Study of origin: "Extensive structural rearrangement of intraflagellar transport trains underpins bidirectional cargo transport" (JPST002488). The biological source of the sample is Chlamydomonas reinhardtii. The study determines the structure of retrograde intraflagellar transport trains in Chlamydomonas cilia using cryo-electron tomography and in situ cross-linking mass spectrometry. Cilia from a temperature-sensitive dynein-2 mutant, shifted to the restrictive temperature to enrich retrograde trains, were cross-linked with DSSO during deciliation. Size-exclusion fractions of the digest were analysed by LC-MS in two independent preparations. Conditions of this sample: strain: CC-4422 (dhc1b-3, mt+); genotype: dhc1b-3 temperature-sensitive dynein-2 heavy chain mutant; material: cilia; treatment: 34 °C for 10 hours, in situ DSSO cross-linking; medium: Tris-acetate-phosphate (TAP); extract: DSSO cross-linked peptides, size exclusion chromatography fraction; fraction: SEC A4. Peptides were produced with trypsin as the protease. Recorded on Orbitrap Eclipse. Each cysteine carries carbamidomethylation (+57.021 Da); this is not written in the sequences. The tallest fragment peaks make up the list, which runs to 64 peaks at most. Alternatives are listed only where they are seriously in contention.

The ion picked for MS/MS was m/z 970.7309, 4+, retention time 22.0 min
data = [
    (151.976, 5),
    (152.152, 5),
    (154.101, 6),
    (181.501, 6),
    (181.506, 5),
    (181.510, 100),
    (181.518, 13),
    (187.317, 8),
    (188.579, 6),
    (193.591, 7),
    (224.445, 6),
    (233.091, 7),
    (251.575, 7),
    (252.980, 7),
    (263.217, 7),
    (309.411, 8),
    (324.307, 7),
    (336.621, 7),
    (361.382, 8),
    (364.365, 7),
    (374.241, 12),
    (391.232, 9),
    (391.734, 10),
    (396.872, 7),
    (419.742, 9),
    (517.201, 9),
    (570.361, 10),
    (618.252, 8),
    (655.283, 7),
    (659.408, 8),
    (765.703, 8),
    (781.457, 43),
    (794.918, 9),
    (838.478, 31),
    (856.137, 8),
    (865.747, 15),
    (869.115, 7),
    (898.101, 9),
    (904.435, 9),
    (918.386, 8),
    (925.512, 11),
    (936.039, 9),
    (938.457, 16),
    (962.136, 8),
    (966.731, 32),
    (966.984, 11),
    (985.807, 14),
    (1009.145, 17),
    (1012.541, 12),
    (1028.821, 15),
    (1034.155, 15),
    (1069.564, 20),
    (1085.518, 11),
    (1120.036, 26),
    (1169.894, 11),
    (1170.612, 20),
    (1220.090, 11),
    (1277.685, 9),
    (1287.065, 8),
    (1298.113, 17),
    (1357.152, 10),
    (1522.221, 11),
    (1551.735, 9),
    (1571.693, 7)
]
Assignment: LKDRTLENEGAFTLSM(+15.99)GSSNAPTSSVTGSSGPGGPVNLK, probability 90%
Mods: oxidation on M16 | Matched intensity: 28% | Bonds covered: 10 of 38 | Protein match: Cilia- and flagella-associated protein 100 (FAP100, A8I4E9) | Position in protein: 405-443 | Organism: Chlamydomonas reinhardtii
Fragment ions: y3 (374.241) | y5 (570.361) | y8 (781.457) | y8++ (391.232) | y9 (838.478) | y9++ (419.742) | y10 (925.512) | y11 (1012.541) | y12 (1069.564) | y13 (1170.612) | b14++ (794.918) | b21++ (1120.036) | b29+++ (985.807)